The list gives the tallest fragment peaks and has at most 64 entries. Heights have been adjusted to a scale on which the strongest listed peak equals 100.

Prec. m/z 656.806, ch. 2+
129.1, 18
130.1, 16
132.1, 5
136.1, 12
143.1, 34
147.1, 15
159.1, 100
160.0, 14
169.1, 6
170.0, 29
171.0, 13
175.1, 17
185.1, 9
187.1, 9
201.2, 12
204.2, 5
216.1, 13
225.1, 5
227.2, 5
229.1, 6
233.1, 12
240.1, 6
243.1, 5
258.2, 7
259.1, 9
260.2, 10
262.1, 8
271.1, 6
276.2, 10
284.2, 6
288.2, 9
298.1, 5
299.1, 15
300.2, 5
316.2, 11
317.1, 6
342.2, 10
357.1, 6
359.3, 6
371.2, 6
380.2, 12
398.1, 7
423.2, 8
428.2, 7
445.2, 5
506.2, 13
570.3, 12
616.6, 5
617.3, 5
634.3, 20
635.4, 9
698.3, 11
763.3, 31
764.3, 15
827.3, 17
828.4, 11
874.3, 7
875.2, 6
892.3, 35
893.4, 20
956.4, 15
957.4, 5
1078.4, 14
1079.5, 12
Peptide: GIWEEQFM(+15.99)TR
Assignment confidence: very strong, 99%
Molecular formula: C58H85N15O18S | Backbone bonds with an ion: 7 of 9 | Source protein: Leukocyte elastase inhibitor B (Serpinb1b, Q8VHP7) | Residues: 169-178 | Protein's organism: Mus musculus
Peak labels:
143.1  a_2
159.1  imm(W)
175.1  y_1
258.2  y_2-H2O
259.1  y_2-NH3
276.2  y_2
357.1  b_3
423.2  y_3
570.3  y_4
698.3  y_5
827.3  y_6
828.4  y_6 M+1
956.4  y_7
957.4  y_7 M+1

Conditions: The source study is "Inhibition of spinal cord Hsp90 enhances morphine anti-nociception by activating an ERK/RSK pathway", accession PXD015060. The sample is from Mus musculus. Recorded for this sample: material: spinal cord lysate; extract: SDS-PAGE gel slice, in-gel trypsin digest. The mass spectrometer was Orbitrap Fusion Lumos. Fragments were measured at unit resolution, so match them within 0.5 m/z.